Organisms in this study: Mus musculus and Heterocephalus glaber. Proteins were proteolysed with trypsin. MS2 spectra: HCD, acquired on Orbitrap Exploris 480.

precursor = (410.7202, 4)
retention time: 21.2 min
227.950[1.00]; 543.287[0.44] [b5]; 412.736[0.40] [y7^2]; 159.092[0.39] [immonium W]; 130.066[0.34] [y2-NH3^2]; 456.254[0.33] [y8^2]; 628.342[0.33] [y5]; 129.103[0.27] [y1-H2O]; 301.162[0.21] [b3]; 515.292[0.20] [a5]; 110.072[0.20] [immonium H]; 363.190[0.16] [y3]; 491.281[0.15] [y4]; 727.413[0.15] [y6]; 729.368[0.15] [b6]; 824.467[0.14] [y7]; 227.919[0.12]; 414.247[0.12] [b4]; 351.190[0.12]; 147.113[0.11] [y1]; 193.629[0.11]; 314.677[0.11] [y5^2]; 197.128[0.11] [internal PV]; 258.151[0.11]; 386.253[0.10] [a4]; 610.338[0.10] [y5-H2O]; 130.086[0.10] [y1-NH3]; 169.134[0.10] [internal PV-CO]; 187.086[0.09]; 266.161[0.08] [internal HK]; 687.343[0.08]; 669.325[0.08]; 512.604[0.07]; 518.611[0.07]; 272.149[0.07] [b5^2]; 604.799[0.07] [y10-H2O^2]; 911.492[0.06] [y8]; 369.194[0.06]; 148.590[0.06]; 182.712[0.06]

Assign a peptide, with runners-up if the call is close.
SGRLEWSPVHKSEK, probability 0.99

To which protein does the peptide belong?
V-type proton ATPase subunit H (Atp6v1h, Q8BVE3, Mus musculus), residues 361 to 374 (other genes whose proteins hold it: 1).